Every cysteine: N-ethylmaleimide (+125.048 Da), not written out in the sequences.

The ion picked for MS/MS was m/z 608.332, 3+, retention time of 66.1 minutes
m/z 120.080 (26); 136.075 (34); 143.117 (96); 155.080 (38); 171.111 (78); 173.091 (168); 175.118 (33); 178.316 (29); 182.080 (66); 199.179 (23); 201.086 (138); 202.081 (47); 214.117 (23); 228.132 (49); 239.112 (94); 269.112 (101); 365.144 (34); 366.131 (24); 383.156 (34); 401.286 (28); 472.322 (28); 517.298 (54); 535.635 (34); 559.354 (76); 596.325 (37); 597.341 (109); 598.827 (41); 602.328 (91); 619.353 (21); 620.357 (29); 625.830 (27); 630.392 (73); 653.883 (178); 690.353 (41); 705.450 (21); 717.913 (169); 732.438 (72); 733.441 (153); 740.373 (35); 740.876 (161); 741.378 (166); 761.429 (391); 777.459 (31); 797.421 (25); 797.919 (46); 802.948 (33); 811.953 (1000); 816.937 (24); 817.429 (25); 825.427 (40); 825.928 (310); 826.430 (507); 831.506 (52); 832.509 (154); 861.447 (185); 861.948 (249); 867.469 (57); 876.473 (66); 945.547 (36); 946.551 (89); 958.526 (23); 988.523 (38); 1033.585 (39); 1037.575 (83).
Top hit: AETSQIRPYFASAILR
Probability: 0.99
Calculated monoisotopic mass: 1821.9737 Da | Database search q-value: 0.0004 | Residues whose order the peaks leave open: P8-Y9
Peak annotations:
120.080,imm(F)
136.075,imm(Y)
173.091,a2
175.118,y1
201.086,b2
401.286,y3
472.322,y4
559.354,y5
597.341,y10 2+
602.328,precursor-H2O 3+
630.392,y6
653.883,y11 2+
717.913,y12 2+
761.429,y13 2+
777.459,y7
802.948,y14-H2O 2+
811.953,y14 2+
867.469,y15-H2O 2+
876.473,y15 2+
1037.575,y9

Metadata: Species listed for the study: Yarrowia lipolytica and Rhodotorula toruloides. Sample conditions: strain: IFO0880; material: cells; method: label-free data-dependent acquisition, Orbitrap Fusion Lumos. The peptides result from digestion with trypsin. These are HCD spectra.